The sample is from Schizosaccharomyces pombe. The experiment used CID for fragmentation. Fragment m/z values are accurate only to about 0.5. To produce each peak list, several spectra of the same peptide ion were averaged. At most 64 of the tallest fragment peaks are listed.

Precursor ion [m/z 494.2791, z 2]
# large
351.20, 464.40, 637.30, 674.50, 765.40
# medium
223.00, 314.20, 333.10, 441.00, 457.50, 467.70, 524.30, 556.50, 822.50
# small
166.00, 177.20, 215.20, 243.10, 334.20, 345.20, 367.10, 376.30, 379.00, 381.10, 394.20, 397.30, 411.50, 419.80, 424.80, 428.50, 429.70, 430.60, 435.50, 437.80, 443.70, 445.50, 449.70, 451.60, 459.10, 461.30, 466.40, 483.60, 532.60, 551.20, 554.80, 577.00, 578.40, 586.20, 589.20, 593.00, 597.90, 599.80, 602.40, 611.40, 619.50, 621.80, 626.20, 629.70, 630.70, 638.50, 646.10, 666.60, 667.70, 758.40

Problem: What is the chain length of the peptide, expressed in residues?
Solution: It contains 9 residues.

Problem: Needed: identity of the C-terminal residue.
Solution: It is phenylalanine (F).

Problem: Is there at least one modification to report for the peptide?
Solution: None to report.

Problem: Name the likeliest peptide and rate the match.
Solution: LEAPLLQGF (0.99)

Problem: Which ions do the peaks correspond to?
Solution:
* 166.00 = y1
* 215.20 = a2
* 223.00 = y2
* 243.10 = b2
* 314.20 = b3
* 333.10 = y3-H2O
* 351.20 = y3
* 464.40 = y4
* 524.30 = b5
* 637.30 = b6
* 674.50 = y6
* 765.40 = b7
* 822.50 = b8

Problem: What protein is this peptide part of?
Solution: S-methyl-5'-thioadenosine phosphorylase (SPAC16C9.02c, Q09816), residues 260 to 268.

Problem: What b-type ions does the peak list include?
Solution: b2, b3, b5, b6, b7 and b8.

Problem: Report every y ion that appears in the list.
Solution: y1, y2, y3, y4 and y6.